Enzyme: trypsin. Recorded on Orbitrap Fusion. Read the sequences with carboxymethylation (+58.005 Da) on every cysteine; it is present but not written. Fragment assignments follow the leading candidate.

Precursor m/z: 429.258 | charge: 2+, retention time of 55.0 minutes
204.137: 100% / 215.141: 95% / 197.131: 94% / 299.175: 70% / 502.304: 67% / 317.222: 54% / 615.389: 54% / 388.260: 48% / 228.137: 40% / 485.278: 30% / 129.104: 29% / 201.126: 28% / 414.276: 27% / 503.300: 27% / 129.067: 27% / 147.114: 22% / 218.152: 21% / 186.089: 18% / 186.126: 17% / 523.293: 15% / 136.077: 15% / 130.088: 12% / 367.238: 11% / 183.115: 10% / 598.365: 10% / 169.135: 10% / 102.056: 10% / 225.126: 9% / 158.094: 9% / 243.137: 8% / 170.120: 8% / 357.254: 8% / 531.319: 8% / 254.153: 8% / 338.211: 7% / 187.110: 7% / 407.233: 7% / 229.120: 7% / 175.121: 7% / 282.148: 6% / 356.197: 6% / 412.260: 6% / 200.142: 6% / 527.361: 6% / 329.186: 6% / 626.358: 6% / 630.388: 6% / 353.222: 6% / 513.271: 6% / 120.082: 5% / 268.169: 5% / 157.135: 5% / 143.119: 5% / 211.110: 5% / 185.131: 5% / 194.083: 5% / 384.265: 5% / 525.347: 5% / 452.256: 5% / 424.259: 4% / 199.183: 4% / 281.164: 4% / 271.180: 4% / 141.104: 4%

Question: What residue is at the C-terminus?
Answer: Lysine [K].

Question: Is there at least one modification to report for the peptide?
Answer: Nope.

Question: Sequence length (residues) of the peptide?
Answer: Number of residues: 8.

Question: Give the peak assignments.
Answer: y1+ at 147.114 | y2+ at 204.137 | y3+ at 317.222 | y4+ at 388.260 | y5+ at 502.304 | y6+ at 615.389 | b2+ at 243.137 | y1-H2O+ at 129.104 | y1-NH3+ at 130.088 | y2-H2O+ at 186.126 | y2-NH3+ at 187.110 | y5-NH3+ at 485.278 | y6-NH3+ at 598.365 | b2-H2O+ at 225.126 | b3-H2O+ at 338.211 | b4-H2O+ at 452.256 | b5-H2O+ at 523.293 | a1+ at 102.056 | a2+ at 215.141 | AL-CO internal at 157.135 | NA-CO internal at 158.094 | AL internal at 185.131 | NA internal at 186.089 | LN-CO internal at 200.142 | LN internal at 228.137 | LNA internal at 299.175 | NALG internal at 356.197 | ILNA internal at 412.260

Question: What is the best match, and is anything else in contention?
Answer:
1) EILNALGK (very strong, 99%)